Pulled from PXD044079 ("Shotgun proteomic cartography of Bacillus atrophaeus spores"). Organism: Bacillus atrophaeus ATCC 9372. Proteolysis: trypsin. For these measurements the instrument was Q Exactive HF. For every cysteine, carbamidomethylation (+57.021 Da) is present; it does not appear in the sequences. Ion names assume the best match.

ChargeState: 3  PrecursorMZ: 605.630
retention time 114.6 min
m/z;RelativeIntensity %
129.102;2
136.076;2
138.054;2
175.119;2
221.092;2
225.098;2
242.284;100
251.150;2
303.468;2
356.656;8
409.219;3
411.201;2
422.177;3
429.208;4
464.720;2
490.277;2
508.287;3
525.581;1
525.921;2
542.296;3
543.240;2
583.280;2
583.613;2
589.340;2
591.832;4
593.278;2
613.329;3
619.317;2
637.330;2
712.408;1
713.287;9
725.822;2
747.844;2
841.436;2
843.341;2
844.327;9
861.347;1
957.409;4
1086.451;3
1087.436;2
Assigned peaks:
429.208 y4
542.296 y5
613.329 y6
712.408 y7
841.436 y8
861.347 b7
411.201 y4-H2O
713.287 b6-NH3
356.656 b6-H2O 2+
843.341 b7-H2O
844.327 b7-NH3
422.177 b7-H2O 2+
957.409 b8-NH3
1086.451 b9-NH3
543.240 b9-H2O 2+
409.219 internal-ALHS
Candidates:
- QTTFHDMIEVALHSVS (confidence 90%)
Mods: none | Calculated mass: 1813.8669 Da | Bond coverage: 6 of 15 | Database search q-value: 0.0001 | Measured neutral mass: 1813.868 Da